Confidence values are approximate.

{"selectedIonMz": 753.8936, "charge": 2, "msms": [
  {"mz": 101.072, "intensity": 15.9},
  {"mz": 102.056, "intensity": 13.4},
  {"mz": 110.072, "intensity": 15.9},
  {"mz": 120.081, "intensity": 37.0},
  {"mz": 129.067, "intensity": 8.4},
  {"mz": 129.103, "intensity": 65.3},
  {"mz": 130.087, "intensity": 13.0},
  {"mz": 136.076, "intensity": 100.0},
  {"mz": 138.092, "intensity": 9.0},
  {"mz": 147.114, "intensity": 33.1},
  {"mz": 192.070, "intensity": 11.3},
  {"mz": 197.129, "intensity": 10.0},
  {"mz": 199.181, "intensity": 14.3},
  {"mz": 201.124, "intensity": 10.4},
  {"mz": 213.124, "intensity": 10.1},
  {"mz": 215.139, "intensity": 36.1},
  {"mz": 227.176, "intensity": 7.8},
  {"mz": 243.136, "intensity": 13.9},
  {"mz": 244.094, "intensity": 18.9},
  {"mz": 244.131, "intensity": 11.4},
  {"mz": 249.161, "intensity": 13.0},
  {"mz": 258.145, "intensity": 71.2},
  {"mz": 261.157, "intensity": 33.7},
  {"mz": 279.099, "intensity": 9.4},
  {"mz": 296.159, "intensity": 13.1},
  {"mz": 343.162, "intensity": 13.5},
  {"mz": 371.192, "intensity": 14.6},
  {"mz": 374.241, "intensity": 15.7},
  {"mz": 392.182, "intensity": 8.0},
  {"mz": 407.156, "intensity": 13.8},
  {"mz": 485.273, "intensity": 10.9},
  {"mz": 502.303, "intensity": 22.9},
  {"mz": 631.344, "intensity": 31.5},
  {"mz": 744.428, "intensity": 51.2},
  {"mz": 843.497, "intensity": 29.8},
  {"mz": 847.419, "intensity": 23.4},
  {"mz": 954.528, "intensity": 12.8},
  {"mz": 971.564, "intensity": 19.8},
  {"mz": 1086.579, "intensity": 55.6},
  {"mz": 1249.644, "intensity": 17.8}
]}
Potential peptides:
1. SGLYDQVIEQLNK, 0.99
Modified residues: none; Formula: C66H107N17O23; Calculated monoisotopic mass: 1505.7726 Da; Taxon: Bacillus subtilis
Peaks accounted for: imm Y 136.076, b3 258.145, y1-H2O 129.103, y9 1086.579, y6 744.428, IE-CO internal 215.139, y2 261.157, y1 147.114, y5 631.344, y7 843.497, y4 502.303, y8 971.564, DQ internal 244.094, y10 1249.644, imm Q 101.072, y3 374.241, IEQ internal 371.192, IE internal 243.136, YDQ internal 407.156, DQV internal 343.162, imm E 102.056, y1-NH3 130.087, y8-NH3 954.528, y2-NH3 244.131, y4-NH3 485.273, YD internal 279.099, LYD internal 392.182

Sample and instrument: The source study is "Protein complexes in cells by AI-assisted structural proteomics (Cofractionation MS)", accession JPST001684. Organism: Bacillus subtilis subsp. subtilis str. 168. Sample details: strain: 168. Proteins were cut into peptides with trypsin. Instrument | Q Exactive.